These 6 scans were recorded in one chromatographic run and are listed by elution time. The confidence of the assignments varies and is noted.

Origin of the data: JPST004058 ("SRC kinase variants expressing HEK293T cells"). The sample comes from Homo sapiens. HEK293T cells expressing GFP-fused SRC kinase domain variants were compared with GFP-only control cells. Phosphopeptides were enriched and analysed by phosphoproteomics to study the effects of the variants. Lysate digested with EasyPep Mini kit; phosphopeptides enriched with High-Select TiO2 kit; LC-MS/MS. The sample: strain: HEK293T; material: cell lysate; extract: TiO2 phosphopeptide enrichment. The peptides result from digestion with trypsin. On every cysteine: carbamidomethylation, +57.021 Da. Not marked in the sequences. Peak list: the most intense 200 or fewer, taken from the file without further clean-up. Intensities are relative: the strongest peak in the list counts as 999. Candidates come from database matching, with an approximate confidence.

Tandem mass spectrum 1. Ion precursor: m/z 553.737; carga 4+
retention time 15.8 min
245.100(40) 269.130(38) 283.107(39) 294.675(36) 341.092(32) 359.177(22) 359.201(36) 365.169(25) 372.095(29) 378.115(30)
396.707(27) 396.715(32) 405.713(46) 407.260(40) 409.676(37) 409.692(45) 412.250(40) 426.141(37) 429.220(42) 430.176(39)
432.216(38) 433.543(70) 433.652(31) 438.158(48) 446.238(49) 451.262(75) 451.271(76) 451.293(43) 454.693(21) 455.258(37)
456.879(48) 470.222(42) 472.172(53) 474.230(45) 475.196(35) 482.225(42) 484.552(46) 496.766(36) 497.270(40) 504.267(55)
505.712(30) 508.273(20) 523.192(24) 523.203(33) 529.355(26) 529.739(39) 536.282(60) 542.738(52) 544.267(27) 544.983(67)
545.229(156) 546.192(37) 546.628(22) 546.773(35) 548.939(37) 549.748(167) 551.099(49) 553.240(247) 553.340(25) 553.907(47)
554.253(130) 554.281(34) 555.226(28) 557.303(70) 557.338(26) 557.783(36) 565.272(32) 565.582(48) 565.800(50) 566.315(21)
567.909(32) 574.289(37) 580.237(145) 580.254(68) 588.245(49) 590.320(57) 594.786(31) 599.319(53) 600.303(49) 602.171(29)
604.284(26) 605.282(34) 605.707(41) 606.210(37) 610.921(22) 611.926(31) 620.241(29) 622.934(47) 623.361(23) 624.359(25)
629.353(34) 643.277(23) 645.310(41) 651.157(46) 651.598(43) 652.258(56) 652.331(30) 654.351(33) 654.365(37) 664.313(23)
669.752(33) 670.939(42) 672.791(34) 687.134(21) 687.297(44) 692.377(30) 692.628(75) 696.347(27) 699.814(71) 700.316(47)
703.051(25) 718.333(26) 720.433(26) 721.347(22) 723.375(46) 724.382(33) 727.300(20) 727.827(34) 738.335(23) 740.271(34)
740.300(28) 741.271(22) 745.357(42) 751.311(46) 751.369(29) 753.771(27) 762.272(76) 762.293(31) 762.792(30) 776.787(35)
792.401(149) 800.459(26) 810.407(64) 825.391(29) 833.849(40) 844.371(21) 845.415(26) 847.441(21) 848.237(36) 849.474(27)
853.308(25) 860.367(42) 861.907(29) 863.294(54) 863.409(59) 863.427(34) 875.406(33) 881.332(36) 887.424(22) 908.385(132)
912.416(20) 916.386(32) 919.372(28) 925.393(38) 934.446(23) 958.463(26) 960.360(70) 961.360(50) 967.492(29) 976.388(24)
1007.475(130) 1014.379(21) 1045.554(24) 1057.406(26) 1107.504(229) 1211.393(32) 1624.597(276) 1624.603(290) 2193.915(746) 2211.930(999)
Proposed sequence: HSIIHTGEKPY[Phospho]ECSECGK
Confidence in the match: 0.90
Fragment matches:
ion	m/z
y13	1624.603
y5	580.237
y12++	762.272
b4	451.262
b8-H2O++	429.220
b14++	860.367
y14++	881.332
y4-H2O	475.196
b12-H2O++	727.827
y6	740.271
b15-NH3++	916.386
y12-NH3++	753.771
y6 isotope	741.271

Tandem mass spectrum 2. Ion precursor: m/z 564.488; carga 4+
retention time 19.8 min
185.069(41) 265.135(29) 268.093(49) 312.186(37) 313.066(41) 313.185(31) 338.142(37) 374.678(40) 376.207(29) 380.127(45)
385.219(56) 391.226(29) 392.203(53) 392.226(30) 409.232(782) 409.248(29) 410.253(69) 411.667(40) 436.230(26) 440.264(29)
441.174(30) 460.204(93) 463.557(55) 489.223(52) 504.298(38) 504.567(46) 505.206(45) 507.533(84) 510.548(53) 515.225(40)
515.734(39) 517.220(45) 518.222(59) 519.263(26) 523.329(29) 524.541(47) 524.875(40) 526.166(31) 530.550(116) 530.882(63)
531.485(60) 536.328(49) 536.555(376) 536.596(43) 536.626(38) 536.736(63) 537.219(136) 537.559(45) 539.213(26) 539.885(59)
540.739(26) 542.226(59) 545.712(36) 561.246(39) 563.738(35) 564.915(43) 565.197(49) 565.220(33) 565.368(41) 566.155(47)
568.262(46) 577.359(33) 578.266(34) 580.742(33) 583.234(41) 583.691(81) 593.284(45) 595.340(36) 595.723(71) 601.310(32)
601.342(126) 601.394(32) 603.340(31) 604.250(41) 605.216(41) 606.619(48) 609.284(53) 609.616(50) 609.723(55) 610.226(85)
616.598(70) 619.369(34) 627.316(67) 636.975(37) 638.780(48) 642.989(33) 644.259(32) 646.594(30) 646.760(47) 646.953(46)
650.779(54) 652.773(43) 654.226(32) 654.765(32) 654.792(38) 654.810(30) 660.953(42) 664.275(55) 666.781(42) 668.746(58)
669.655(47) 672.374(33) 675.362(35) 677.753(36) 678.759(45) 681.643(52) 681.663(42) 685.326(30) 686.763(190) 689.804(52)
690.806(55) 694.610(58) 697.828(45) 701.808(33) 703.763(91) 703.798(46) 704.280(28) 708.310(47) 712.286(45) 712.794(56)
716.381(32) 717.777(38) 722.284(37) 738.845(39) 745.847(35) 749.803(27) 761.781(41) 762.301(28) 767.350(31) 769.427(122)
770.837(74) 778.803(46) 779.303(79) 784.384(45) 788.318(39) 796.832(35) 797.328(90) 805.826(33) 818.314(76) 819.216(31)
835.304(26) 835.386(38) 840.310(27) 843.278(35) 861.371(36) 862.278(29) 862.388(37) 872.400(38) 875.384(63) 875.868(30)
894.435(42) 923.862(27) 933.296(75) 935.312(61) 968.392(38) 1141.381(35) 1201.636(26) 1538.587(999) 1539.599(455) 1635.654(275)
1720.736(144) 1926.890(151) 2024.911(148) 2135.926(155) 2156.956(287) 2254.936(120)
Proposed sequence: DDTSRY[Phospho]DERPGPS[Phospho]PLPHR
Confidence in the match: 0.75
Other possibilities: DDTS[Phospho]RYDERPGPS[Phospho]PLPHR, probability 0.10; something unlisted, probability 0.15
The site of the modification is ambiguous.
Fragment matches under the best match:
ion	m/z
b13-H3PO4	1538.587
y3	409.232
b13-H3PO4 isotope	1539.599
b14-H3PO4	1635.654
b11++	686.763
y16-H3PO4	1926.890
y16	2024.911
parent	2254.936
b14-H3PO4++	818.314
b7	933.296
b9++	609.723
y3-NH3	392.203
b11-H2O++	677.753
y5	619.369
b15++	923.862

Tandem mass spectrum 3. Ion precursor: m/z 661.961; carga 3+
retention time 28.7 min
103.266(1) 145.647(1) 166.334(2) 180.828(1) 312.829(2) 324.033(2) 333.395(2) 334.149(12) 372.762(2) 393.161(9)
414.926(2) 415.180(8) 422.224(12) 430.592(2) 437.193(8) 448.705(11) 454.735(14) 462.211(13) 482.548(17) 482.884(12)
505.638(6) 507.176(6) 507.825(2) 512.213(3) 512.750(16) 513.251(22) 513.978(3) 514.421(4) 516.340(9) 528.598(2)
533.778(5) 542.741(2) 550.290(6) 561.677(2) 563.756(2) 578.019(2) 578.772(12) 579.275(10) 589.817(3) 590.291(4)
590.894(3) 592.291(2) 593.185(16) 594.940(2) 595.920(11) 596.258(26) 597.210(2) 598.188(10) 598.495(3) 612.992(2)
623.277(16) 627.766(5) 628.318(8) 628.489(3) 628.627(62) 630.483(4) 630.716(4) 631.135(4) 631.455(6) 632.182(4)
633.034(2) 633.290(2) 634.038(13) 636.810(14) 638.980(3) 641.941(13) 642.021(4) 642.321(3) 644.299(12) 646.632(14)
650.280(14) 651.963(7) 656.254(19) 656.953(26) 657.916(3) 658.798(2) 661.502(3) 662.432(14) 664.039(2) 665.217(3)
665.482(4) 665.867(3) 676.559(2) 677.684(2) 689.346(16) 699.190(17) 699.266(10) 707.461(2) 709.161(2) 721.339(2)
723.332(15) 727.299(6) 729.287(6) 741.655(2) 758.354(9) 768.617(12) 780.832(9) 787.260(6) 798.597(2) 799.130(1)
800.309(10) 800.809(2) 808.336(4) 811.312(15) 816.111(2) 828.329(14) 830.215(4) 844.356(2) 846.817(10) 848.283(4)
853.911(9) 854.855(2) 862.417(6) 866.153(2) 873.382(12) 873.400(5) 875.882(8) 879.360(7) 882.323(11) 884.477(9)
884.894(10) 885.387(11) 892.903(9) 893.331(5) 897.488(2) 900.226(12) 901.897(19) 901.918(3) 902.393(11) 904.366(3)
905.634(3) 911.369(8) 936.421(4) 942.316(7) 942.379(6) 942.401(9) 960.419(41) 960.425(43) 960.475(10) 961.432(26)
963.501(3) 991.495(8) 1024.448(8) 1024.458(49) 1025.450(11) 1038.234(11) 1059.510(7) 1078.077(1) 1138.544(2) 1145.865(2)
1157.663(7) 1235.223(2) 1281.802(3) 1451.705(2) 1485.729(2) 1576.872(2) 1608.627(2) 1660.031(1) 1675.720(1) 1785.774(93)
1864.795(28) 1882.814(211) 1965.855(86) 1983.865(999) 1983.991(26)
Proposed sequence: TPTY[Phospho]REPVSDY[Phospho]QVLR
Confidence in the match: 0.85
Other possibilities: something unlisted, probability 0.15
Fragment matches:
ion	m/z
parent	1983.865
y14	1882.814
y13	1785.774
b8	1024.458
y7	960.419
y14-H2O	1864.795
b6-NH3	811.312
b6	828.329
y6	873.382
y9++	578.772
y9++ isotope	579.275
y7-H2O	942.401
y5	758.354
y6++	437.193
y11++	721.339
y9-H2O	1138.544

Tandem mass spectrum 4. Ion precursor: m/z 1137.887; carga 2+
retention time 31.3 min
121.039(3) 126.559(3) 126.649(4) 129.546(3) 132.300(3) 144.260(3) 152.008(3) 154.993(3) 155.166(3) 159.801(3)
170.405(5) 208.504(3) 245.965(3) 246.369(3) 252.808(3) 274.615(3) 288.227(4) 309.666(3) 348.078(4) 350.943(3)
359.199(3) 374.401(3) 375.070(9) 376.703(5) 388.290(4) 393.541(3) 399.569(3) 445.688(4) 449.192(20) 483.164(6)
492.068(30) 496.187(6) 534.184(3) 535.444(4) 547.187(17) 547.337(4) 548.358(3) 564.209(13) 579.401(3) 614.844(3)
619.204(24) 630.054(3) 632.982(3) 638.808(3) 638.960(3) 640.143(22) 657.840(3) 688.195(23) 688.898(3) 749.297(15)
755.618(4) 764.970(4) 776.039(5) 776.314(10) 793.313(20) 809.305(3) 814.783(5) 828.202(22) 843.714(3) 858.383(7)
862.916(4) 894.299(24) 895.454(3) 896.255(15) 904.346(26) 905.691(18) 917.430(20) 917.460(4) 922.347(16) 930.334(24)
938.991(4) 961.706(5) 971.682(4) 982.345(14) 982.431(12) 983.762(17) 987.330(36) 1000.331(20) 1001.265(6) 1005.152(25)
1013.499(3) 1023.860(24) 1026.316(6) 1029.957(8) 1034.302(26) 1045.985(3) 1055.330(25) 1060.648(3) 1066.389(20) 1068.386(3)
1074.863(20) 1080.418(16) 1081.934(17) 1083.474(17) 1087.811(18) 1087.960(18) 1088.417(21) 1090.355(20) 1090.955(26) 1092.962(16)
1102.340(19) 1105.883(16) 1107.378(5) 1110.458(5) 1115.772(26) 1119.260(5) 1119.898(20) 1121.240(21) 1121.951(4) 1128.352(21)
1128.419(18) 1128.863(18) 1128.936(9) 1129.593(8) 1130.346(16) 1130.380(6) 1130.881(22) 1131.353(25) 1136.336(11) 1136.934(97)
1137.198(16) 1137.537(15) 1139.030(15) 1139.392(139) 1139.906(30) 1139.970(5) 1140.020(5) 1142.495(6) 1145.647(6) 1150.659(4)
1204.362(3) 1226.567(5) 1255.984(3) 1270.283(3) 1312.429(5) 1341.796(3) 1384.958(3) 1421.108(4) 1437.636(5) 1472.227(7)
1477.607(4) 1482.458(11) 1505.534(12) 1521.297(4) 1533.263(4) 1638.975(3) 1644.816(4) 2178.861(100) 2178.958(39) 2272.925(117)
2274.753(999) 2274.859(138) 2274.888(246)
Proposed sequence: WDFDTQEEY[Phospho]SEY[Phospho]M[Oxidation]NNK
Confidence in the match: 0.70
Other possibilities: WDFDTQEEYS[Phospho]EY[Phospho]M[Oxidation]NNK, probability 0.15; something unlisted, probability 0.15
The site of the modification is ambiguous.
Fragment matches under the best match:
ion	m/z
parent	2274.753
y14++	987.330
b7-H2O	904.346
y6	894.299
b6	793.313
b7	922.347
parent-CH4SO++	1105.883
b4	564.209
y10	1482.458

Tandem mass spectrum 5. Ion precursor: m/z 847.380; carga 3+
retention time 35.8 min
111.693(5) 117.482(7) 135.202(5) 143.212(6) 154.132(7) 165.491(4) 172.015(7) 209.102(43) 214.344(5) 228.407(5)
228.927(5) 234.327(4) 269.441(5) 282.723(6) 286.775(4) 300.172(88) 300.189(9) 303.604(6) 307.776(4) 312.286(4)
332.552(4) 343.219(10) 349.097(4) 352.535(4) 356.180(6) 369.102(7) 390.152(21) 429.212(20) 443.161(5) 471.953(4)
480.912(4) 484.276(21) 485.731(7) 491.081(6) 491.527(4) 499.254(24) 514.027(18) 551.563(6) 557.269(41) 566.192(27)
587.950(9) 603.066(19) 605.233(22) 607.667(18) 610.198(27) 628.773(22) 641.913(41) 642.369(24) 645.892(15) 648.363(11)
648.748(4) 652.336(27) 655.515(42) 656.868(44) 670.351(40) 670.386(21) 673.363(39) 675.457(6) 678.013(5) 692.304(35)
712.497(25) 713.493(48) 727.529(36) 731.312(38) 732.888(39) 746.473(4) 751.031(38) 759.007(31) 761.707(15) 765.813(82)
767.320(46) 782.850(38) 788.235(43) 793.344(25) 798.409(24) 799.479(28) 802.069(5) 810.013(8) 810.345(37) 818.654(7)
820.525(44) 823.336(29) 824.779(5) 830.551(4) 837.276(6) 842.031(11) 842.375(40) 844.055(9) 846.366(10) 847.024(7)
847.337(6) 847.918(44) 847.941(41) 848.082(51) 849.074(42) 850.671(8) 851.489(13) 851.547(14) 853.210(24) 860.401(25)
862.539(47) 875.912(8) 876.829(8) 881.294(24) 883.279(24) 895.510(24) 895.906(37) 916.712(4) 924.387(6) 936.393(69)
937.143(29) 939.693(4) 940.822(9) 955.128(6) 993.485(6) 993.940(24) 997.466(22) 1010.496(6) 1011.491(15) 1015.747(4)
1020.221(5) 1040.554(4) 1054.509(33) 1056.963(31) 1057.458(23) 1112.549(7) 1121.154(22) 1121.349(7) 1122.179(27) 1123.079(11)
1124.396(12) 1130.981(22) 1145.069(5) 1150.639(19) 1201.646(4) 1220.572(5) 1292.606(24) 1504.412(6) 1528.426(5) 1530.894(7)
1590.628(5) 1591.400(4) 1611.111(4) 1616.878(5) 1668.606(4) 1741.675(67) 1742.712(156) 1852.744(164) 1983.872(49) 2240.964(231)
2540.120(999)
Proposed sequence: IWEQIQPDLHTNDECVATY[Phospho]K
Confidence in the match: 0.90
Fragment matches:
ion	m/z
parent	2540.120
y18	2240.964
y15-H2O	1852.744
y14	1742.712
b2	300.172
y12++	765.813
y16	1983.872
b4	557.269
b5	670.351
y13++	823.336
b5-H2O	652.336
b14++	860.401
internal-EQIQ	499.254
b6	798.409
b3	429.212
b8-NH3	993.485
b8	1010.496

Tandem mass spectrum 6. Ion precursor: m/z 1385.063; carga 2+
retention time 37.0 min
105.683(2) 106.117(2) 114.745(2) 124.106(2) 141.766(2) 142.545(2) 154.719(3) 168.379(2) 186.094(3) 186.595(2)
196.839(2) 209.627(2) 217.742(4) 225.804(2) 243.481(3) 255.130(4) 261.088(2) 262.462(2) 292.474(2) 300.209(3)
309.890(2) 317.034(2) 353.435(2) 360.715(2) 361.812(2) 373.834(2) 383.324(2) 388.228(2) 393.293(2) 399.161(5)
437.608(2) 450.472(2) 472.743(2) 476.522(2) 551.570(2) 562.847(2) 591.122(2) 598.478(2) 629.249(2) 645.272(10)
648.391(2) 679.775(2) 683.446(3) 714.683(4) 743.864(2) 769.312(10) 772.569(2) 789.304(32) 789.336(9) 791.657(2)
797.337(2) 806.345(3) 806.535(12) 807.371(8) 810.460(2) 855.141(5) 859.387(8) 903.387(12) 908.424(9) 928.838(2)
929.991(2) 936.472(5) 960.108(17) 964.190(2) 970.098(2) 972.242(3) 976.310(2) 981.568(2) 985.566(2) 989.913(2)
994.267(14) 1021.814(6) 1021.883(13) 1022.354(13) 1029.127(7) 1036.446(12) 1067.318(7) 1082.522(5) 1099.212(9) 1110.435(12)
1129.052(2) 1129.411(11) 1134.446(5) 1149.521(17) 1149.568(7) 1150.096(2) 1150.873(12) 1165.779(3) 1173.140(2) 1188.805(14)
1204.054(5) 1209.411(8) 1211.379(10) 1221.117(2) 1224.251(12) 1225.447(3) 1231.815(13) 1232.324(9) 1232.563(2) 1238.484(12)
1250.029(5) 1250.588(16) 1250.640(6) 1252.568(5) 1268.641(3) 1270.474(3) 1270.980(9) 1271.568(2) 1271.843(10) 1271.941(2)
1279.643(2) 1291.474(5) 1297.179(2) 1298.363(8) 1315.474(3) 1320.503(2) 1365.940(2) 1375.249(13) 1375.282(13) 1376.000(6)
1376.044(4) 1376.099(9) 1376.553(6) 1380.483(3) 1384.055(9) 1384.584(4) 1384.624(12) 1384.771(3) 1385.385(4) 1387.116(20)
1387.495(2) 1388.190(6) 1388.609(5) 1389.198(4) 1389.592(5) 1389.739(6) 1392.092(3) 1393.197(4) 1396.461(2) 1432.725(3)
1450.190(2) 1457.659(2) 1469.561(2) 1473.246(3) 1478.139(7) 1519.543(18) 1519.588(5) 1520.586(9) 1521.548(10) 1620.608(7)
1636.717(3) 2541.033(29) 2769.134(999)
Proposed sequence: EVYEGEVTELTPCETENPMGGY[Phospho]GK
Confidence in the match: 0.60
Other possibilities: something unlisted, probability 0.40
Fragment matches:
ion	m/z
parent	2769.134
y7	789.304
y22	2541.033
y13	1519.543
b10	1149.521
b11	1250.588
b9	1036.446
y14	1620.608
parent-H2O++ isotope	1376.553
parent-H2O++	1376.044
b14	1636.717
b7	806.345
b11-H2O	1232.563